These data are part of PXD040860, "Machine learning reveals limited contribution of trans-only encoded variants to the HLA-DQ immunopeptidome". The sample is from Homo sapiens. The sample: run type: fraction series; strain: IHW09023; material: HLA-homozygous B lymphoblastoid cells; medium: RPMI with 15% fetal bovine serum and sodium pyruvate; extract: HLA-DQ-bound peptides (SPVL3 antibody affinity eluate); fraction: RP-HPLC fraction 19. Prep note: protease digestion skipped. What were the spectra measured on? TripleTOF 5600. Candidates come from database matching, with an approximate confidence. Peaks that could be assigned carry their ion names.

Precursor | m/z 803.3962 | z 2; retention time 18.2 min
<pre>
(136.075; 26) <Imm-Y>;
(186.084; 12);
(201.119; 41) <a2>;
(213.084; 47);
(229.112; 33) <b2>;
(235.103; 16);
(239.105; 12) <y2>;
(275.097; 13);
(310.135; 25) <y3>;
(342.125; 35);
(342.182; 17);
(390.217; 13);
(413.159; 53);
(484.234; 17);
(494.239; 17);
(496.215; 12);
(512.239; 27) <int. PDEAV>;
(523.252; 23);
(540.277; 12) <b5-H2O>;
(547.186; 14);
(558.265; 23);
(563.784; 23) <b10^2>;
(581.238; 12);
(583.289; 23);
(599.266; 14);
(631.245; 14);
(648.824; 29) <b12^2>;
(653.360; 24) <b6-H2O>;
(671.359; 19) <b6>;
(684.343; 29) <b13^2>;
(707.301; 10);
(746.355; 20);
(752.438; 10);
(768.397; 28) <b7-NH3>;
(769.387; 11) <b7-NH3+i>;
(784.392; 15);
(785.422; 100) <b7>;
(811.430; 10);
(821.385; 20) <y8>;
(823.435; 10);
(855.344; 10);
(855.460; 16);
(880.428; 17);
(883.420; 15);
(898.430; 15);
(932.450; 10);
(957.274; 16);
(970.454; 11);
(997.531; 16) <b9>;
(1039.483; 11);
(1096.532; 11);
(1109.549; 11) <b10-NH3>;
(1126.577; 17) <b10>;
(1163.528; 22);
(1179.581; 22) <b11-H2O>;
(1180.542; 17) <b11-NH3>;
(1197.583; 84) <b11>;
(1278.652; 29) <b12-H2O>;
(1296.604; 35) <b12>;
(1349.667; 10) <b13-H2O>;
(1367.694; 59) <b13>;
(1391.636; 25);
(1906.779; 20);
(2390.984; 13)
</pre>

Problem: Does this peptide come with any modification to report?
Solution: Modifications to report: none.

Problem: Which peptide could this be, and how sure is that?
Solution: DLNKSINPDEAVAYG
Confidence in the match: firm
Other contenders: none found

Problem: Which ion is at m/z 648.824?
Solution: The signal at m/z 648.824 is annotated b12^2: the first 12 residues (DLNKSINPDEAV), charge 2+.

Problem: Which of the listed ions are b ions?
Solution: b2, b6, b7, b9, b10, b11, b12 and b13.